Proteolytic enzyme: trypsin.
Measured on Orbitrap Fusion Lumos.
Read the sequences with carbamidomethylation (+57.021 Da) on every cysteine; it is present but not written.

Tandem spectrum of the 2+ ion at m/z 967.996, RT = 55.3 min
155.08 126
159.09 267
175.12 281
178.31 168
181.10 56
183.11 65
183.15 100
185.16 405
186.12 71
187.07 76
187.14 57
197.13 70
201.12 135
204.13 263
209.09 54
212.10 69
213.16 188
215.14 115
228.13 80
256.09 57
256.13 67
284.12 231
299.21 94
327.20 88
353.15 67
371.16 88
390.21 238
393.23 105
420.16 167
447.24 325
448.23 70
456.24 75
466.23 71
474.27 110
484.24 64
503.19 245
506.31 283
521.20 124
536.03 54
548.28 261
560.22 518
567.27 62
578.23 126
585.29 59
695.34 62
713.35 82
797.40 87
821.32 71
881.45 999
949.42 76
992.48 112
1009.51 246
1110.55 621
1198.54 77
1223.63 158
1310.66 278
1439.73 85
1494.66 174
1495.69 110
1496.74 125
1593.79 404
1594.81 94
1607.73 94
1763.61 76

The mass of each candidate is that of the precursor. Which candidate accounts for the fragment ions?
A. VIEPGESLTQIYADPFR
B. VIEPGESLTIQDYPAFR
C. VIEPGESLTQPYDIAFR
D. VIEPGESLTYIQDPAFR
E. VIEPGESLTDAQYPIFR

Answer: C, VIEPGESLTQPYDIAFR.

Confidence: very high, 99%
Peak annotations:
155.08,int PG
175.12,y1+
183.11,int SL-H2O
185.16,a2+
187.07,int GE
187.14,int LT-CO
197.13,int LT-H2O
201.12,int SL
213.16,b2+
215.14,int LT
284.12,int EPG
371.16,int PGES
393.23,y3+
484.24,int PGESL
506.31,y4+
797.40,y14++
881.45,y7+
992.48,y8-NH3+
1009.51,y8+
1110.55,y9+
1223.63,y10+
1310.66,y11+
1439.73,y12+
1496.74,y13+
1593.79,y14+